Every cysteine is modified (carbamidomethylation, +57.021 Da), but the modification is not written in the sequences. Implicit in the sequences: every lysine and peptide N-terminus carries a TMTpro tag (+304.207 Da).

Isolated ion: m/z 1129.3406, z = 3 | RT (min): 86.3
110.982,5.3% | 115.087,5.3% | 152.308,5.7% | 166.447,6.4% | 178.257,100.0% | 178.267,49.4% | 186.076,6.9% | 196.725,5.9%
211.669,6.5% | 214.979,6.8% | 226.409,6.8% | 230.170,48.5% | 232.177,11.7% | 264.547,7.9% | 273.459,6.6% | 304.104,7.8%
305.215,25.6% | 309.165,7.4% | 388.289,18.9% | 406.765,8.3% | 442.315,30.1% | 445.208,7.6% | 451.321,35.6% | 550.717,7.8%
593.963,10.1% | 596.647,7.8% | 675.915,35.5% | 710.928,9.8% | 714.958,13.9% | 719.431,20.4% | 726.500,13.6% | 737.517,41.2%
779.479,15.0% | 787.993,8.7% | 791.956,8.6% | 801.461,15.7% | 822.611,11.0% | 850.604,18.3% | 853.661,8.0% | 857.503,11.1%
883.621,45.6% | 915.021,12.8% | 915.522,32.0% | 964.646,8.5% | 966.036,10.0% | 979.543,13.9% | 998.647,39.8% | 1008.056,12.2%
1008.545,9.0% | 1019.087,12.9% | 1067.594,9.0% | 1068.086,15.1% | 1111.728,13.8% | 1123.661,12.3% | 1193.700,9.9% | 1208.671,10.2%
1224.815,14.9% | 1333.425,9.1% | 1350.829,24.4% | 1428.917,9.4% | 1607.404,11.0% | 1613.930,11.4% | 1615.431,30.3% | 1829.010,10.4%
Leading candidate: KLGGSLADSYLDEGFLLDKK
Posterior probability: 0.90
Alternative assignments: none
Formula: C130[13C]28H257N27[15N]8O44; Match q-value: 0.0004; Protein match: T-complex protein 1 subunit beta (Cct2, P80314); Protein positions: 204-223; Protein's organism: Mus musculus; Residues the ladder does not order: S5-D8, Y10-L11
Fragment annotation:
mz,ion
305.215,intact tag
442.315,y2++
451.321,y1
675.915,b8++
710.928,b9-NH3++
714.958,y7++
719.431,b9++
737.517,b1
779.479,y8++
791.956,b10-H2O++
822.611,a2
850.604,b2
857.503,b11++
883.621,y2
915.021,b12++
964.646,b4
979.543,b13++
998.647,y3
1008.056,b14++
1067.594,y13-NH3++
1111.728,y4
1123.661,precursor-NH3+++
1224.815,y5
1350.829,b8
1428.917,y7
1829.010,b12

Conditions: The material is from Mus musculus. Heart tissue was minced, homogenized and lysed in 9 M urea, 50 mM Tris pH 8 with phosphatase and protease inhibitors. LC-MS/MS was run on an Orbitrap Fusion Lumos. Recorded for this sample: material: heart. The protein sample was treated with trypsin for digestion. Precursors were fragmented using HCD; instrument: Orbitrap Fusion Lumos.